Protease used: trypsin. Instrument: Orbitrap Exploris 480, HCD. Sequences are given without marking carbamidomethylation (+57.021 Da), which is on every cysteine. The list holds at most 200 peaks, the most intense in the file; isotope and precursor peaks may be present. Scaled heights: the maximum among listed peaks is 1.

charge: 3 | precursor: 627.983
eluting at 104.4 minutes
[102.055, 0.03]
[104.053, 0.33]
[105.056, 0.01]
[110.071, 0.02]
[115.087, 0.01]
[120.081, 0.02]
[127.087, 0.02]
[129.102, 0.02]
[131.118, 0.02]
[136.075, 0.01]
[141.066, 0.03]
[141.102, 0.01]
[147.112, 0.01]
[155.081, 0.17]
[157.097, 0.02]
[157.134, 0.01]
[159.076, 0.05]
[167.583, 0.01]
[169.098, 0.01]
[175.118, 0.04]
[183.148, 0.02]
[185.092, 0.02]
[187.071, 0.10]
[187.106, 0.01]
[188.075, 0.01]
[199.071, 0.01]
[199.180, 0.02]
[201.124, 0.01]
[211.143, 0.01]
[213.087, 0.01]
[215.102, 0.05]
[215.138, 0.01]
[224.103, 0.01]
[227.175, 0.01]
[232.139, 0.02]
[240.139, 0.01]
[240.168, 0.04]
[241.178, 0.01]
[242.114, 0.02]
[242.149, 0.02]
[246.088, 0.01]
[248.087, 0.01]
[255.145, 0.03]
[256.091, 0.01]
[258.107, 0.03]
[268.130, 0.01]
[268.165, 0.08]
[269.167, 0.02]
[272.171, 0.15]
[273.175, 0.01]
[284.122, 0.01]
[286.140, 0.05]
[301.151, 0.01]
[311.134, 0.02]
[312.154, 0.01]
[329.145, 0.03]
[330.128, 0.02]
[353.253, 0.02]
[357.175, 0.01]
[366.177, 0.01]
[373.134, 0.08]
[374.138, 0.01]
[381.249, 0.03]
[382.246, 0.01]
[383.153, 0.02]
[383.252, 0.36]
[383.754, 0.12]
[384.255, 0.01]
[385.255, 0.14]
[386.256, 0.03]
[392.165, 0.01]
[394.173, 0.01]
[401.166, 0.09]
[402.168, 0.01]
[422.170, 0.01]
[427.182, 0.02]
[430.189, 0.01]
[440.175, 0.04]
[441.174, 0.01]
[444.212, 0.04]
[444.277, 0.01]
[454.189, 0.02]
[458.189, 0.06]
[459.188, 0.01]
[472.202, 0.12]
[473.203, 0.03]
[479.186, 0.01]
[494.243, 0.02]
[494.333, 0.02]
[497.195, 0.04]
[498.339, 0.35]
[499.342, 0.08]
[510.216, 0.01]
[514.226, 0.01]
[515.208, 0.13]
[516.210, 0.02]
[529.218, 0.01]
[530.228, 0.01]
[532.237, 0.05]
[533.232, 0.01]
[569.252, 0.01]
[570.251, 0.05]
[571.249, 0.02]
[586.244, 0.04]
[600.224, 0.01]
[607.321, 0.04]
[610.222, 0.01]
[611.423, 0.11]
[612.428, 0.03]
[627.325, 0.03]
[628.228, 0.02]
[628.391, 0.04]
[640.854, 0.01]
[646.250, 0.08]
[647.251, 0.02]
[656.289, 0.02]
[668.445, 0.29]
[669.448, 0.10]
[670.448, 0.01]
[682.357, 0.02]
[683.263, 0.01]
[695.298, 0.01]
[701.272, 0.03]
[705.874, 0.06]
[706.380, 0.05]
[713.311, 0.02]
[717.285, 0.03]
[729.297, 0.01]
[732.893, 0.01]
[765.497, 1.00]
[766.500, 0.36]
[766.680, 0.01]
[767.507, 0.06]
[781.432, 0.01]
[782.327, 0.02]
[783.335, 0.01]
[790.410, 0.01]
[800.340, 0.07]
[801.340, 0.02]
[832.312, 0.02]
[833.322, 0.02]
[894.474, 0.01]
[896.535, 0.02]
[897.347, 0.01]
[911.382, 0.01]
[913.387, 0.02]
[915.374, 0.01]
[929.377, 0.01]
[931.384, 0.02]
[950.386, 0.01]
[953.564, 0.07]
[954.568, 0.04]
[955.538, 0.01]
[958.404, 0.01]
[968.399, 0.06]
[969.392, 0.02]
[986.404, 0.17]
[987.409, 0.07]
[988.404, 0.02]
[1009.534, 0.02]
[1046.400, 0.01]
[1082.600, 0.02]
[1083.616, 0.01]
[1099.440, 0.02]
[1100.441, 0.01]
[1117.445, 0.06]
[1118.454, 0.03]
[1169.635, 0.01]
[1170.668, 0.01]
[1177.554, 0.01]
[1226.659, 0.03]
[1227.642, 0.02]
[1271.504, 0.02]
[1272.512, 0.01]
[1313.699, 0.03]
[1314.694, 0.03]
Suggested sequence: ADVDAPSGSEGMPGIIIPR
ID confidence: 0.99
Intensity explained: 79%; Bond coverage: 17 of 18; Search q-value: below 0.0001
Interpreted peaks: imm E = 102.06, imm M = 104.05, imm M iso1 = 105.06, int(PG-CO) = 127.09, int(AP-CO) = 141.10, int(PG) = 155.08, int(PS-CO) = 157.10, a2 = 159.08, int(AP) = 169.10, y1 = 175.12, int(IP-CO) = 183.15, int(PS) = 185.09, b2 = 187.07, int(DV-CO) = 187.11, b2 iso1 = 188.08, int(II-CO) = 199.18, int(IP) = 211.14, int(DV) = 215.10, int(PSG-H2O) = 224.10, int(II) = 227.18, int(PSG) = 242.11, y2-NH3 = 255.15, b3-H2O = 268.13, int(PGI) = 268.17, int(PGI) iso1 = 269.17, y2 = 272.17, y2 iso1 = 273.18, int(DAP) = 284.12, b3 = 286.14, int(PSGS) = 329.15, int(DVD) = 330.13, int(PGII) = 381.25, b4-H2O = 383.15, y7++ = 383.25, y7++ iso1 = 383.75, y7++ iso2 = 384.26, y3 = 385.26, y3 iso1 = 386.26, b4 = 401.17, b4 iso1 = 402.17, b5-H2O = 454.19, int(PSGSE) = 458.19, int(PSGSE) iso1 = 459.19, b5 = 472.20, b5 iso1 = 473.20, int(PGIII) = 494.33, y4 = 498.34, y4 iso1 = 499.34, int(PSGSEG) = 515.21, int(PSGSEG) iso1 = 516.21, b6 = 569.25, y5 = 611.42, y5 iso1 = 612.43, b7 = 656.29, y6 = 668.45, y6 iso1 = 669.45, y6 iso2 = 670.45, b8-H2O = 695.30, y14++ = 705.87, y14++ iso1 = 706.38, b8 = 713.31, y7 = 765.50, y7 iso1 = 766.50, y7 iso2 = 767.51, b9-H2O = 782.33, b9-H2O iso1 = 783.34, b9 = 800.34, b9 iso1 = 801.34, y8 = 896.54, b10-H2O = 911.38, b10 = 929.38, y9 = 953.56, y9 iso1 = 954.57, a11 = 958.40, b11-H2O = 968.40, b11 = 986.40, b11 iso1 = 987.41, b11 iso2 = 988.40, y10 = 1082.60, b12-H2O = 1099.44, b12-H2O iso1 = 1100.44, b12 = 1117.45, b12 iso1 = 1118.45, y11 = 1169.64, y12 = 1226.66, y13 = 1313.70, y13 iso1 = 1314.69
Probable second peptide in the scan: LQVEHPITEAITGIDLVHEQIR (4+, m/z 628.59): b2 = 242.15, b5 = 607.32, y5 = 682.36, y6 = 781.43, y8 = 1009.53